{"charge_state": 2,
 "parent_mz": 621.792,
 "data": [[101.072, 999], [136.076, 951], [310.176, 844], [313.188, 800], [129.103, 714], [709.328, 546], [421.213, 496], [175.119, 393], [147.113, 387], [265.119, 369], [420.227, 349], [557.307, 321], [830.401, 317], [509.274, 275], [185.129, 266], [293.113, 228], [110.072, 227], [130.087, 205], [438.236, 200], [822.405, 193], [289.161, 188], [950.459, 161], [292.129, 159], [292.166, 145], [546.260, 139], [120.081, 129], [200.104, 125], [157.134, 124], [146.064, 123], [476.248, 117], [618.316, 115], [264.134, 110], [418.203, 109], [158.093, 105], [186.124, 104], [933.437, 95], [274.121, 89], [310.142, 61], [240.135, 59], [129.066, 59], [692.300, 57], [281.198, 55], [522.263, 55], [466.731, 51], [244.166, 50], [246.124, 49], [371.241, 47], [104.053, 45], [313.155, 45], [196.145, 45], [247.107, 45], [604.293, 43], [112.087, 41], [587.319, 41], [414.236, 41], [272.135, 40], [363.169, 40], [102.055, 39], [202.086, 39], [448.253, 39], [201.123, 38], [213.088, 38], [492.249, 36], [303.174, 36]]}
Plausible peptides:
#1 YEQIYQENR 99%
Chemical formula: C54H79N15O19; Share of listed intensity explained: 38%; Bond coverage: 7 of 8; Species: Neurospora crassa; Observed mass: 1241.569 Da; Order not fixed by the main ion series: Y1-E2
Labelled peaks:
175.12	y1
289.16	y2
418.20	y3
546.26	y4
709.33	y5
822.41	y6
950.46	y7
293.11	b2
158.09	y1-NH3
272.14	y2-NH3
692.30	y5-NH3
933.44	y7-NH3
466.73	y7-H2O 2+
265.12	a2
101.07	immonium Q
102.06	immonium E
112.09	immonium R-NH3
136.08	immonium Y

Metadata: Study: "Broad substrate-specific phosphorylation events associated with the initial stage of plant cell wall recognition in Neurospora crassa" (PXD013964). Taxonomy: Neurospora crassa. Sample details: strain: FGSC 2489; genotype: wild type; medium: Vogel's salts, pre-grown on 2% sucrose; treatment: D-xylose; dose: 2 mM; time: 2 minute. The digesting enzyme was trypsin. The mass spectrometer used for acquisition was Q Exactive.